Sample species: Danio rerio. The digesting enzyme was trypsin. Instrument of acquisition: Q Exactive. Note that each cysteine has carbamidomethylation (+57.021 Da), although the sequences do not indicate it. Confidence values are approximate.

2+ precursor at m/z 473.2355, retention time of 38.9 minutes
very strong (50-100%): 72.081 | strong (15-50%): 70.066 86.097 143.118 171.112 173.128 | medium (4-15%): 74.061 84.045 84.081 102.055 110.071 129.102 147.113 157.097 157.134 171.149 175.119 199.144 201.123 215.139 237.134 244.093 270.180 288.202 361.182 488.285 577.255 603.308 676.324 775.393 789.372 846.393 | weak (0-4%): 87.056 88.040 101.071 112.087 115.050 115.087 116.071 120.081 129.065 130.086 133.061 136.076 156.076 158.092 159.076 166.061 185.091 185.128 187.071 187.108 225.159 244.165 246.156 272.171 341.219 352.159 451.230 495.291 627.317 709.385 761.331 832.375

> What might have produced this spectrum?
VGGEDAEIR
How sure: 99%
Not ruled out: n/a

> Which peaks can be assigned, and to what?
72.08 imm V, 84.05 imm E-H2O, 86.10 imm L/I, 87.06 int(GG-CO), 88.04 imm D, 102.06 imm E, 112.09 imm R-NH3, 115.05 int(GG), 129.10 a2+, 157.10 b2+, 158.09 y1-NH3+, 159.08 int(GE-CO), 175.12 y1+, 187.07 int(GE), 244.09 int(GGE), 288.20 y2+, 488.29 y4+, 603.31 y5+, 789.37 y7+, 846.39 y8+
Likely also present: VHDVPGPPK, charge 2, m/z 473.26; its peaks: 147.11 y1+, 237.13 b2+, 244.17 y2+, 341.22 y3+, 352.16 b3+, 451.23 b4+, 495.29 y5+, 709.39 y7+